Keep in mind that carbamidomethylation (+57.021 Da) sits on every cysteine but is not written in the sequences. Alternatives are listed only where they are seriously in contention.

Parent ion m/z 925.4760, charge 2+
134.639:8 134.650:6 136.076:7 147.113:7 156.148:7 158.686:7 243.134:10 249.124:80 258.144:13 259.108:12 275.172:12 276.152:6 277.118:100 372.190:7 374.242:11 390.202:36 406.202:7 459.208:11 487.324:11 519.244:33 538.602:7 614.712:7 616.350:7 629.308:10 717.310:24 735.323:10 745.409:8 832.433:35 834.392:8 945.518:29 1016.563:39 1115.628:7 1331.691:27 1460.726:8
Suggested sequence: [+42.0106]-AYLESEVAISEELVQK (0.90)
Calculated mass: 1848.9357 Da
Mass error: +1.0 ppm
Backbone bonds with an ion: 12 of 15
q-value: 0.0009
Measured neutral mass: 1848.937 Da
Stretches of unproven order: A1-Y2, S5-E6
Fragment assignments:
b_2 277.12
a_2 249.12
y_9 1016.56
b_3 390.20
y_7 832.43
b_4 519.24
y_8 945.52
y_12 1331.69
b_6-H2O 717.31
y_2-NH3 258.14
y_2 275.17
b_2-H2O 259.11
internal LESE 459.21
y_3 374.24
y_4 487.32
b_6 735.32
internal LE 243.13
y_13 1460.73
b_7 834.39
y_6 745.41
b_3-H2O 372.19
y_10 1115.63
immonium Y 136.08
y_1 147.11

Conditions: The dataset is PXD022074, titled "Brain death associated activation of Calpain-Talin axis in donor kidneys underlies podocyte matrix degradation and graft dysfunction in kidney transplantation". The biological source of the sample is Homo sapiens. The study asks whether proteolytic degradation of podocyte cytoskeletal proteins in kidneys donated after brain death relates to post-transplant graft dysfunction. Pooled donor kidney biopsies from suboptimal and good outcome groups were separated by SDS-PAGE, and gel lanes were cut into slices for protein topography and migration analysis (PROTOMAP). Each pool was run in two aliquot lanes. Conditions of this sample: run type: fraction series; material: kidney cortex biopsy, pooled; fraction: gel slice 21. The digestion used trypsin. What were the spectra measured on? Q Exactive HF.